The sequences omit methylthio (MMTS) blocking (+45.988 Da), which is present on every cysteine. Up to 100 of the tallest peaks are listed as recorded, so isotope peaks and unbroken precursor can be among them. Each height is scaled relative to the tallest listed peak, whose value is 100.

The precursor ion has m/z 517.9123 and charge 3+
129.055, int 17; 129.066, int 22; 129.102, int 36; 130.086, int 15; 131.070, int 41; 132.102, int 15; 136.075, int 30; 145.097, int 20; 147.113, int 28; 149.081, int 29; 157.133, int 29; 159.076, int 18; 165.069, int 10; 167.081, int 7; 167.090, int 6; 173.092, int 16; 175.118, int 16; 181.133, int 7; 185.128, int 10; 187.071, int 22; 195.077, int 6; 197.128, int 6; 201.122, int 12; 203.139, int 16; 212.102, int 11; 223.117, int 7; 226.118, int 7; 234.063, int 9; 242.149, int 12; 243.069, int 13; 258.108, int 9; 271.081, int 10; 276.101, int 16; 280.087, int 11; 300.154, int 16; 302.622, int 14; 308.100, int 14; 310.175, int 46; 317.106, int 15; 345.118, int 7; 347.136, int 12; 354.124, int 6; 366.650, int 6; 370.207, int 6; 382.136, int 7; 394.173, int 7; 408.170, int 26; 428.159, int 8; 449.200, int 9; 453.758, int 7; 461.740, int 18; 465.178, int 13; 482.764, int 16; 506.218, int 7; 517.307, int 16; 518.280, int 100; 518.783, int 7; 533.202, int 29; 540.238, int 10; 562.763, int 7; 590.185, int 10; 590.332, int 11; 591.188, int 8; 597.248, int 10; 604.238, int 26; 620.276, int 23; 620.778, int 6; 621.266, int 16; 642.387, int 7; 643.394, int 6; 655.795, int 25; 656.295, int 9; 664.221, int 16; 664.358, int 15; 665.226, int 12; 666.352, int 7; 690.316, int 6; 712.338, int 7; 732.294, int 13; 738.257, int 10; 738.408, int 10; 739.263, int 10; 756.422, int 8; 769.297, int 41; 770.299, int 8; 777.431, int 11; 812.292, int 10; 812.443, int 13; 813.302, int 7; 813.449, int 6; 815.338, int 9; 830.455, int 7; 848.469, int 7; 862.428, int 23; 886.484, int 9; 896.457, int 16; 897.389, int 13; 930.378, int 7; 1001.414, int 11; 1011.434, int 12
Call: GALADLNKGDGDDYK
Probability: 99%
PTMs: none | Intensity explained: 26% | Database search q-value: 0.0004 | Measured neutral mass: 1550.715 Da | Residues whose order the peaks leave open: G1-A2, G9-D10, G11-D13
Marked peaks: 147.113: y1 +K, 310.175: y2 +Y, 597.248: y5 +GDD, 769.297: y7 +GD, 897.389: y8 +K, 449.200: y8^2, 1011.434: y9 +N, 506.218: y9^2, 562.763: y10^2 +L, 620.276: y11^2 +D, 655.795: y12^2 +A, 712.338: y13^2 +L, 129.066: b2 +GA, 242.149: b3 +L, 129.102: y1-H2O, 130.086: y1-NH3, 300.154: int LAD, 136.075: Imm-Y, 620.778: y11^2+i, 656.295: y12^2+i, 770.299: y7+i

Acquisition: Species sampled: Marchantia polymorpha. Cleavage enzyme: trypsin. MS/MS on Orbitrap Exploris 480, fragmentation by HCD.